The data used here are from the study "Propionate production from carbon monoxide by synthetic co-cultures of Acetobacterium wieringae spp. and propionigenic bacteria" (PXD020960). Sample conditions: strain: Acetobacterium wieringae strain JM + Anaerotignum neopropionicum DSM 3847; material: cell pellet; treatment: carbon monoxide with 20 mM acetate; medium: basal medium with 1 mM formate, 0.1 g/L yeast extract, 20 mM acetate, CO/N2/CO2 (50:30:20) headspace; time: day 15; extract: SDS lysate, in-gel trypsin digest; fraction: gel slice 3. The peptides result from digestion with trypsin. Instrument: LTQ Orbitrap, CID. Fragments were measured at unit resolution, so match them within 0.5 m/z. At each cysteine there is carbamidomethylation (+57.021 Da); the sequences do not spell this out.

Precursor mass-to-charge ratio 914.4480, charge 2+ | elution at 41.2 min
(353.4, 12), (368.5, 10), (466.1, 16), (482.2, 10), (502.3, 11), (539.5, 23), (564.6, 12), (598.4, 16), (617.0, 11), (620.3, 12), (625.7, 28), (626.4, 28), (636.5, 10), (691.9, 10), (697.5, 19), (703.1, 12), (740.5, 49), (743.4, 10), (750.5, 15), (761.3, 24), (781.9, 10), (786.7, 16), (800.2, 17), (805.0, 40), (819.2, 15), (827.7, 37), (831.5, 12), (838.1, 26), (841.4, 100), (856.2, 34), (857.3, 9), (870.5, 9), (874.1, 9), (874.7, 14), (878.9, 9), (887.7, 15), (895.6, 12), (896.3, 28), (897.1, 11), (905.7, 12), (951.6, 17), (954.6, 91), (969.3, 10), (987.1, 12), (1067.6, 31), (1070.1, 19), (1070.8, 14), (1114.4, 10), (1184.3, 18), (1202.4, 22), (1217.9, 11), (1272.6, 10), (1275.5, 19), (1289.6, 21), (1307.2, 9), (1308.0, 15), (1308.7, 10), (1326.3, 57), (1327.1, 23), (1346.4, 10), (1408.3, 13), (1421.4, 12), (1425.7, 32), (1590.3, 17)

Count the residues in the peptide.
Residues: 18.

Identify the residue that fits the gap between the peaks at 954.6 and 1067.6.
It works out to 113.0, which fits leucine or isoleucine (L/I) (residue mass 113.1).

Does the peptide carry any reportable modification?
None.

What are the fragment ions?
y4: 482.2
y5 +G: 539.5
y6 +S: 626.4
y7 +N: 740.5
y8 +T: 841.4
y9 +I: 954.6
y10 +I: 1067.6
y13 +GDS: 1326.3
y14 +V: 1425.7
y16 2+ +ID: 827.7
b5: 502.3
b8 +GDS: 761.3
b13: 1289.6
y13-H2O: 1308.7
b8-H2O: 743.4
b13-NH3: 1272.6
precursor-H2O 2+: 905.7

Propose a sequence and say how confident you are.
SSIDVGDSIITNSGMFGK
Assignment confidence: confident, 99%

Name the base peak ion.
m/z 841.4 represents y8, namely the last 8 residues (TNSGMFGK), charge 1+.

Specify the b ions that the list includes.
b5, b8 and b13.

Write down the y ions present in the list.
y4, y5, y6, y7, y8, y9, y10, y13, y14 and y16.

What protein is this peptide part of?
Preprotein translocase subunit YajC (CLNEO_12630, A0A136WFF7, Anaerotignum neopropionicum), residues 75 to 92.